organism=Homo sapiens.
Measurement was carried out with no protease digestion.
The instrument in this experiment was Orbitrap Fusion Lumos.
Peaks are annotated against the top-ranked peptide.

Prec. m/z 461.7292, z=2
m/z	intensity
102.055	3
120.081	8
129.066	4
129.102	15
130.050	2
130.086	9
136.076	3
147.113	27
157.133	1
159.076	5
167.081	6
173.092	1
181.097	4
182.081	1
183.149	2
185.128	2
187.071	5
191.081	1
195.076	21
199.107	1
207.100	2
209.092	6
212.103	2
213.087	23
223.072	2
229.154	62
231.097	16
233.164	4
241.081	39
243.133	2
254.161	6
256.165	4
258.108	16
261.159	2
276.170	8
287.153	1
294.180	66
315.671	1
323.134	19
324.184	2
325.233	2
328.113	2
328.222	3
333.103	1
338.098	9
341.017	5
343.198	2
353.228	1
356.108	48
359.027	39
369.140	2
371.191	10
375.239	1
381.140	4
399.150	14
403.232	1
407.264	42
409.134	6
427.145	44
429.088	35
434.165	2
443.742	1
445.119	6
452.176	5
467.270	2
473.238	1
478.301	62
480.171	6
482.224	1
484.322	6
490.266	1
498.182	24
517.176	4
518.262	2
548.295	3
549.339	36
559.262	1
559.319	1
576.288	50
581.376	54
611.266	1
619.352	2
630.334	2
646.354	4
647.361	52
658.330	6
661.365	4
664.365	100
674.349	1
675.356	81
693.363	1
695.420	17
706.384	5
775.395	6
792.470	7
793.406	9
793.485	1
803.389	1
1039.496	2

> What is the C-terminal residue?
K = lysine.

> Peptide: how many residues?
Peptide length = 8 residues.

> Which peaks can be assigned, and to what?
{"664.365": "y6", "294.180": "y2", "478.301": "y4", "356.108": "b3-H2O", "427.145": "b4-H2O", "407.264": "y3", "241.081": "b2-H2O", "549.339": "y5", "147.113": "y1", "498.182": "b5-H2O", "231.097": "a2", "258.108": "int(DAA)", "129.102": "y1-H2O", "371.191": "int(DAAL)", "130.086": "y1-NH3", "793.406": "y7", "276.170": "y2-H2O", "120.081": "immonium F", "775.395": "y7-H2O", "187.071": "int(DA)", "159.076": "int(DA-CO)", "256.165": "int(AAL)", "646.354": "y6-H2O", "233.164": "int(LF-CO)", "102.055": "a1", "185.128": "int(AL)", "261.159": "int(LF)", "611.266": "b6-H2O", "403.232": "int(AALF)", "157.133": "int(AL-CO)"}

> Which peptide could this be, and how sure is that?
EEDAALFK, 99%

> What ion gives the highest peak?
Identity of m/z 664.365: y6 - the last 6 residues (DAALFK), charge 1+.

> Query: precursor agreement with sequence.
Theoretical m/z 461.7295; mass error -0.6 ppm.